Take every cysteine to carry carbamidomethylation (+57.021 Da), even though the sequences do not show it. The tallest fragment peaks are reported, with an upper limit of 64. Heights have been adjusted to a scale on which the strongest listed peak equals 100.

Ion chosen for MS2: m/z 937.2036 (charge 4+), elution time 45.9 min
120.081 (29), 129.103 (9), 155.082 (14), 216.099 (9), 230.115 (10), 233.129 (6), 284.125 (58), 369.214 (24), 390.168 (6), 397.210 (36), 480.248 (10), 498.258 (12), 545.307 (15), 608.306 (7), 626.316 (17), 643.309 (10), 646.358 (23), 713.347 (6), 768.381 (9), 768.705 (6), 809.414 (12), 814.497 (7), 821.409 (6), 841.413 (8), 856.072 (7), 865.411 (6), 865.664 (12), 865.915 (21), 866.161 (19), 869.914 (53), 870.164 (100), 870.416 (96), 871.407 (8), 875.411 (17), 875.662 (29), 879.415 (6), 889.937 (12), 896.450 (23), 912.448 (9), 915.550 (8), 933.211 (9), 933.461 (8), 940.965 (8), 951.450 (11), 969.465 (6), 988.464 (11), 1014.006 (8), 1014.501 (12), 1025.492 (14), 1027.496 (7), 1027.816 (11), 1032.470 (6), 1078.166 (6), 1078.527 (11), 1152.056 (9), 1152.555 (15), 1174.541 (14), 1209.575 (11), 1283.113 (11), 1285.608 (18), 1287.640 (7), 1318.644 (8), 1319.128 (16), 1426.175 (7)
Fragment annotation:
814.497	y7
915.550	y8 +T
896.450	y22³⁺
155.082	b2 +PG
284.125	b3 +E
397.210	b4 +I
498.258	b5 +T
626.316	b6 +Q
713.347	b7 +S
841.413	b8 +Q
912.448	b9 +A
1174.541	b11 +FD
1032.470	b18²⁺
480.248	b5-H2O
608.306	b6-H2O
369.214	a4
390.168	int(PYE)
120.081	imm F
First choice: PGEITQSQAFDFEFTHVEKPYESYTGQNVKLR
Match confidence: moderate, 80%
Other contenders: (+42.01)-ARPGEITQSQAFDFEFTHVEKPYESYTGQNVK [very weak, 5%]
Another sequence also explains some of the peaks.
Observed mass: 3744.785 Da

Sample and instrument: The sample comes from Homo sapiens. Fragmentation used: HCD.